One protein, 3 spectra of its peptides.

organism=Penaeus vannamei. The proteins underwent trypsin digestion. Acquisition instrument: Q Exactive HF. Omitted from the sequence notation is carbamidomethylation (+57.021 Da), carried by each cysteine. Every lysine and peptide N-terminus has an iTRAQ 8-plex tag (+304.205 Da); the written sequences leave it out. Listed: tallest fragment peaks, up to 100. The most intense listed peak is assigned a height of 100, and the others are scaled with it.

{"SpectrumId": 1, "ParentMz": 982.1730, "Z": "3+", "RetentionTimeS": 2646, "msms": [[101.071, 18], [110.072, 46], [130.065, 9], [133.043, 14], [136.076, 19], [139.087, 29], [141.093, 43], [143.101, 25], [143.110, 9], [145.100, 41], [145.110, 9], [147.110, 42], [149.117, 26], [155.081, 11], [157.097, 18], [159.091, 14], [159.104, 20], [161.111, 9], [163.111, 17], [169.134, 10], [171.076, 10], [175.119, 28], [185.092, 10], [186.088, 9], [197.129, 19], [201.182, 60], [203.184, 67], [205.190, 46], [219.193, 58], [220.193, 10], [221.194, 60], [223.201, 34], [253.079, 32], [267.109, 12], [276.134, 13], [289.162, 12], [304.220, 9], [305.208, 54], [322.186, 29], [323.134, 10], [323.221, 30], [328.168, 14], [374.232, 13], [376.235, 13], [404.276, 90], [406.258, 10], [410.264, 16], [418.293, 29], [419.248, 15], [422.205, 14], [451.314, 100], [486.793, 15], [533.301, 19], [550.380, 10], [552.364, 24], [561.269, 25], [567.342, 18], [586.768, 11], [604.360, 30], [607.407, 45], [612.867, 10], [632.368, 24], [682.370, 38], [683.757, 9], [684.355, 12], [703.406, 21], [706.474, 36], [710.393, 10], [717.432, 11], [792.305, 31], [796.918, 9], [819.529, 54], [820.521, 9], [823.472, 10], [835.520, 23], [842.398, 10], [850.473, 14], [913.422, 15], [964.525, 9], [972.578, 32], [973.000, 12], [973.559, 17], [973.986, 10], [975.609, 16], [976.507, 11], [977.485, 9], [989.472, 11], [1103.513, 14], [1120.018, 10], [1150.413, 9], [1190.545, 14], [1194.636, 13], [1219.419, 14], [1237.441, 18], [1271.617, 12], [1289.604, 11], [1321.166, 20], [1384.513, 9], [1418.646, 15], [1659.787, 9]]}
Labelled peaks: {"y1": 451.314, "y2": 550.380, "y3": 607.407, "y4": 706.474, "y5": 835.520, "y6": 972.578, "y6++": 486.793, "b1": 404.276, "b2": 567.342, "b3": 682.370, "b4": 842.398, "b5": 989.472, "b6": 1103.513, "b7": 1190.545, "b8": 1289.604, "b9": 1418.646, "b16++": 1120.018, "b8-H2O": 1271.617, "precursor-NH3+++": 976.507, "imm(Q)": 101.071, "imm(H)": 110.072, "imm(C(cam))": 133.043, "imm(Y)": 136.076}
Possible peptides:
1. VYDCFNSVEGQQLQHEVGVK | 99%

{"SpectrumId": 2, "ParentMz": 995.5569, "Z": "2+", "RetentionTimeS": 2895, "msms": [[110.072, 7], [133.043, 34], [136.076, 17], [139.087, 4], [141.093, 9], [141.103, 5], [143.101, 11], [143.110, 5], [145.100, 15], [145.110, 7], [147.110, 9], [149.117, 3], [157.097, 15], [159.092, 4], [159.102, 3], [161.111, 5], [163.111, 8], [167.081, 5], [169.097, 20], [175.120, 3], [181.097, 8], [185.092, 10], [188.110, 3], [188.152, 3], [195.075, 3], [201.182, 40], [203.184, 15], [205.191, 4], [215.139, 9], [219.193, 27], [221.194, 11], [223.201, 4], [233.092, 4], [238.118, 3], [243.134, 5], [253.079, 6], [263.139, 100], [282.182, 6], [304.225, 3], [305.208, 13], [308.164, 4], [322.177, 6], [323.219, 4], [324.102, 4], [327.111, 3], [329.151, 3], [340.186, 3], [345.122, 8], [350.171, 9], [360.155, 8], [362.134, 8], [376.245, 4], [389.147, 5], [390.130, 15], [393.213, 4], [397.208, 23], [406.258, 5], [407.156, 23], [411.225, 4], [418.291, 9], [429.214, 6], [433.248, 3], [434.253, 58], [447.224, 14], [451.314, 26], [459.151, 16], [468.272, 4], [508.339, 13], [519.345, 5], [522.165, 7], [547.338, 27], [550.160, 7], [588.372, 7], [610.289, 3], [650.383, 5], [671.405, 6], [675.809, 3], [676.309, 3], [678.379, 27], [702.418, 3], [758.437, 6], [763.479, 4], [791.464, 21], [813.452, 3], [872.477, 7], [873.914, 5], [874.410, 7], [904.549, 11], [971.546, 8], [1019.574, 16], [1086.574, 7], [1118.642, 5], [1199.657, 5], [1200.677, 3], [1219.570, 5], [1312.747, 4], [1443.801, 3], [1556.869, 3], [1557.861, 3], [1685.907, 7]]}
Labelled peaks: {"y1": 451.314, "y2": 508.339, "y3": 671.405, "y4": 758.437, "y5": 872.477, "y6": 971.546, "y7": 1086.574, "y8": 1199.657, "y9": 1312.747, "y11": 1556.869, "b1": 434.253, "b2": 547.338, "b3": 678.379, "b4": 791.464, "b5": 904.549, "b6": 1019.574, "b7": 1118.642, "a1": 406.258, "a2": 519.345, "a3": 650.383, "imm(Y)": 136.076, "y11 M+1": 1557.861}
Possible peptides:
1. EIMLLDVNSYGK | 99%

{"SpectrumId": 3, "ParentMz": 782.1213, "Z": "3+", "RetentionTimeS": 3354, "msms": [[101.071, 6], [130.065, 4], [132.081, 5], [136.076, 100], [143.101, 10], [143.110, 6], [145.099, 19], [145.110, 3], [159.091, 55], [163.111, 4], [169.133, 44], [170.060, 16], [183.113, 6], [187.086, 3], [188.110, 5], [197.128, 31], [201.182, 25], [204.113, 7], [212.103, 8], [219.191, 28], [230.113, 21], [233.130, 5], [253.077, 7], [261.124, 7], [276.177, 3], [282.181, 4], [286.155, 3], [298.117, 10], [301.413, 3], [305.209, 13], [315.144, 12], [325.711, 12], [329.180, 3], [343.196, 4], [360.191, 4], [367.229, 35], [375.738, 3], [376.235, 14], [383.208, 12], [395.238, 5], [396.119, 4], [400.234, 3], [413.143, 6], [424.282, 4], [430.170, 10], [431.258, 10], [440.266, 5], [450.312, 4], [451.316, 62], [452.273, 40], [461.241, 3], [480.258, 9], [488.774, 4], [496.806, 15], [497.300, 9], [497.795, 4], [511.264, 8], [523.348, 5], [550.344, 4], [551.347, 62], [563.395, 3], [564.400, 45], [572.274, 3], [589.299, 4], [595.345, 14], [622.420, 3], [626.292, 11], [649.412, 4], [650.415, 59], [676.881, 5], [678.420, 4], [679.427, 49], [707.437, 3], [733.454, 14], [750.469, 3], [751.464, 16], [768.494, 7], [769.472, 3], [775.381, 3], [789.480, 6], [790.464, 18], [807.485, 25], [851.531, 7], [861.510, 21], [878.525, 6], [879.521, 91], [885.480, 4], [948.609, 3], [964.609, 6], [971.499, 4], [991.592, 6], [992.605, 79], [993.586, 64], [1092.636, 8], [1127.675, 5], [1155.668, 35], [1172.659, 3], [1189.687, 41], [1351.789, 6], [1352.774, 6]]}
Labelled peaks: {"y1": 451.316, "y2": 564.400, "y3": 679.427, "y4": 807.485, "y6": 1092.636, "y7": 1189.687, "y7++": 595.345, "y8++": 676.881, "b2": 551.347, "b3": 650.415, "b4": 751.464, "b5": 879.521, "b6": 992.605, "b7": 1155.668, "b9": 1351.789, "y4-H2O": 789.480, "y4-NH3": 790.464, "y4-H2O++": 395.238, "y5-NH3++": 488.774, "y7-NH3": 1172.659, "b4-H2O": 733.454, "b5-H2O": 861.510, "a1": 424.282, "a2": 523.348, "a3": 622.420, "a5": 851.531, "a6": 964.609, "a7": 1127.675, "internal PV-CO": 169.133, "internal PV": 197.128, "internal TQ-H2O": 212.103, "internal TQ": 230.113, "internal YP-CO": 233.130, "internal YP": 261.124, "internal VW": 286.155, "internal WQ": 315.144, "internal VTQ": 329.180, "internal TQL": 343.196, "internal YPV": 360.191, "internal PVW": 383.208, "internal WQD": 430.170, "internal PVWQ": 511.264, "internal PVWQD": 626.292, "imm(Q)": 101.071, "imm(Y)": 136.076, "imm(W)": 159.091, "whole tag": 305.209}
Possible peptides:
1. FVVTQLYPVWQDLK | 99%

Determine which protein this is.
Gamma-interferon-inducible lysosomal thiol reductase (C7M84_018780, A0A423SGN1).

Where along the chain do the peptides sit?
FVVTQLYPVWQDLK (42-55), EIMLLDVNSYGK (56-67), VYDCFNSVEGQQLQHEVGVK (137-156).

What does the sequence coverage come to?
The sequence coverage is 46 of 174 residues, equal to 26%.